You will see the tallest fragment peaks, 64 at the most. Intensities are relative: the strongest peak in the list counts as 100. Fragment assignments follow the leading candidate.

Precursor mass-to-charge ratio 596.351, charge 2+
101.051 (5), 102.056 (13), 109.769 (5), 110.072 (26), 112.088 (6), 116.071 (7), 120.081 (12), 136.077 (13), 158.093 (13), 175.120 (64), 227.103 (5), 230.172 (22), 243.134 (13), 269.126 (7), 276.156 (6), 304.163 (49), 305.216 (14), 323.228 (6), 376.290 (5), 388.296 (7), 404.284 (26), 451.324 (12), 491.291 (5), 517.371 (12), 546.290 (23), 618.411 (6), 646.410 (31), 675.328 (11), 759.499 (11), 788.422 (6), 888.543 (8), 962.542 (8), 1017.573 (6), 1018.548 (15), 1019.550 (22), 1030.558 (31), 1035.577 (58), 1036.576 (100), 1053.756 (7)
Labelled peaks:
mz,ion
175.12,y1
304.16,y2
646.41,b3
404.28,b1
546.29,y4
305.22,whole tag
158.09,y1-NH3
102.06,imm. E
517.37,b2
759.50,b4
675.33,y5
888.54,b5
1017.57,b6
788.42,y6
618.41,a3
112.09,imm. R-NH3
376.29,a1
Putative IDs:
1) [TMTpro]-VLELEER, 99%
Modified residues: a TMTpro tag on the N-terminus
Formula: C46[13C]7H91N11[15N]2O17
Explained intensity: 44%
Bond coverage: 6 of 6
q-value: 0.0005
Protein match: Janus kinase and microtubule interacting protein 1 (Jakmip1, D3Z4U5)
Protein's organism: Mus musculus
Measured neutral mass: 1190.687 Da
Order not shown by the fragments: none

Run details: Sample organism: Mus musculus. The sample: material: medial prefrontal cortex. Enzyme used for proteolysis: trypsin. Measured on Orbitrap Fusion Lumos.